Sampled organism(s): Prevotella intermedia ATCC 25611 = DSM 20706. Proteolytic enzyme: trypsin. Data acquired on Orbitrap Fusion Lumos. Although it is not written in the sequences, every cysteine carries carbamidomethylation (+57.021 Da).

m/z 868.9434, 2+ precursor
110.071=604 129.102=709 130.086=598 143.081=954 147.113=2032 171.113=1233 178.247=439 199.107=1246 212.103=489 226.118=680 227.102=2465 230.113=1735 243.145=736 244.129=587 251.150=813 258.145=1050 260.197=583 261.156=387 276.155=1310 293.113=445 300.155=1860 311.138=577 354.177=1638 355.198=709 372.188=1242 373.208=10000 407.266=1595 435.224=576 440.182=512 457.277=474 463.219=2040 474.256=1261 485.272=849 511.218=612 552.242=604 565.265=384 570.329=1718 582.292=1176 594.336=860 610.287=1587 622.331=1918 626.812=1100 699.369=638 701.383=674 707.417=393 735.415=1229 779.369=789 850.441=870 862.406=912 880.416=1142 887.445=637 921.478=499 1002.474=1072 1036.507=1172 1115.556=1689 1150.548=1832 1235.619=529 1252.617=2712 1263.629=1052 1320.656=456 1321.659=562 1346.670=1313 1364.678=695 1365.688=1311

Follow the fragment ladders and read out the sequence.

With m/z 868.9434 and charge 2+, the precursor has a neutral mass of 1735.872 Da.

y series, reading in from the C-terminus, initial value water plus a proton (19.018):
y1 147.113: +128.095 = K
y2 276.155: +129.042 = E
y3 373.208: +97.053 = P
y4 474.256: +101.048 = T
y6 701.383: +227.127 = possibly A + R, or L/I + N, or Q + V
y? 887.445: +186.062 = possibly W, or A + D, or E + G
y? 1002.474: +115.029 = D
y? 1115.556: +113.082 = L/I
y? 1252.617: +137.061 = H
y? 1365.688: +113.071 = L/I
Gap from the last y ion to MH+: 371.19 = residues left unassigned

b fragments, read from the N-terminus, starting with one proton (1.007):
b2 143.081: +142.074 = a mass that would fit A + A
b3 244.129: +101.048 = T
b4 372.188: +128.059 = Q
b5 485.272: +113.084 = L/I
b6 622.331: +137.059 = H
b7 735.415: +113.084 = L/I
b8 850.441: +115.026 = D
b9 921.478: +71.037 = A
b10 1036.507: +115.029 = D
b11 1150.548: +114.041 = N
b12 1263.629: +113.081 = L/I
b13 1364.678: +101.049 = T
Step from the last b ion to MH+ less water: 354.19 = residues left unassigned

Result: [gap 142.074]TQLHLDADNLTPEK, incomplete where a mass is shown. L is written for L/I.

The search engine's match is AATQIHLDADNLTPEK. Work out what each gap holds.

- AA: calculated 142.074, observed 142.074
Peptide mass: 1735.874 Da (calculated).

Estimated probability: 99%
Explained peaks: {"y3": 373.21, "y11": 1252.62, "int. PE": 227.10, "y1": 147.11, "b6": 622.33, "int. LDA": 300.16, "b11": 1150.55, "int. TQ": 230.11, "y10": 1115.56, "b4-H2O": 354.18, "b13-H2O": 1346.67, "y12": 1365.69, "y2": 276.16, "y4": 474.26, "int. TP": 199.11, "b4": 372.19, "int. TP-CO": 171.11, "b7": 735.42, "b10": 1036.51, "y11²⁺": 626.81, "y9": 1002.47, "b12": 1263.63, "y2-H2O": 258.15, "b2": 143.08, "b8": 850.44, "a6": 594.34, "b5": 485.27, "int. IH": 251.15, "y1-H2O": 129.10, "y3-H2O": 355.20, "b13": 1364.68, "b3-H2O": 226.12, "y6": 701.38, "y8": 887.45, "H immonium": 110.07, "y1-NH3": 130.09, "b3": 244.13, "y8-H2O²⁺": 435.22, "b9": 921.48, "int. TQ-H2O": 212.10, "a5": 457.28, "a7": 707.42}